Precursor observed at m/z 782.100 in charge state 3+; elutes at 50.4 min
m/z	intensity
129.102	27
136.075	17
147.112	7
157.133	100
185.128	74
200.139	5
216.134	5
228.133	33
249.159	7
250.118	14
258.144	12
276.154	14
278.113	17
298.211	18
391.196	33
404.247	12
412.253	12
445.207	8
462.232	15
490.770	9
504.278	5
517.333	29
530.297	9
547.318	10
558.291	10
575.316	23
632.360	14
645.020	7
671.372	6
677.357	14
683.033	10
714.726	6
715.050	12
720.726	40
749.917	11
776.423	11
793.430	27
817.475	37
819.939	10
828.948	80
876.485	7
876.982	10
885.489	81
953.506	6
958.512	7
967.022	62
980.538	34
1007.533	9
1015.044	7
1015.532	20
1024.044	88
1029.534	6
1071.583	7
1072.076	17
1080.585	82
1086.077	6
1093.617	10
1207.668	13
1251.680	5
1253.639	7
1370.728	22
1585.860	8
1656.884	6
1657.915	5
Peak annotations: 147.112: y1 +K, 276.154: y2 +E, 404.247: y3 +K, 517.333: y4 +I, 632.360: y5 +D, 817.475: y7 +GK, 980.538: y8 +Y, 490.770: y8²⁺, 1093.617: y9 +L, 547.318: y9²⁺, 1207.668: y10 +N, 1370.728: y11 +Y, 749.917: y12²⁺ +K, 1585.860: y13 +S, 793.430: y13²⁺, 1656.884: y14 +A, 828.948: y14²⁺, 885.489: y15²⁺ +I, 967.022: y16²⁺ +Y, 1024.044: y17²⁺ +N, 683.033: y17³⁺, 1080.585: y18²⁺ +L, 720.726: y18³⁺, 185.128: b2 +AI, 298.211: b3 +L, 412.253: b4 +N, 575.316: b5 +Y, 1251.680: b11, 129.102: y1-H2O, 258.144: y2-H2O, 677.357: y11-NH3²⁺, 819.939: y14-H2O²⁺, 876.485: y15-H2O²⁺, 876.982: y15-NH3²⁺, 958.512: y16-NH3²⁺, 1015.044: y17-H2O²⁺, 1015.532: y17-NH3²⁺, 1071.583: y18-H2O²⁺, 1072.076: y18-NH3²⁺, 558.291: b5-NH3, 671.372: b6-NH3, 157.133: a2, 776.423: precursor-NH3³⁺, 200.139: internal LN-CO, 216.134: internal SK, 228.133: internal LN, 250.118: internal NY-CO, 278.113: internal NY, 391.196: internal LNY, 462.232: internal NYIA, 504.278: internal ILNY, 136.075: imm(Y)
Rank 1: AILNYIASKYNLYGKDIKEK - 0.99
Mods: none
Cleavages seen: 17 of 19
Source protein: Glutathione S-transferase A2 (GSTA2, P09210)
Residues: 70-89
Measured neutral mass: 2343.278 Da
Stretches of unproven order: A1-I2, G14-K15

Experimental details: Material from Homo sapiens was analysed. Digestion: trypsin. Peptides were fragmented with HCD.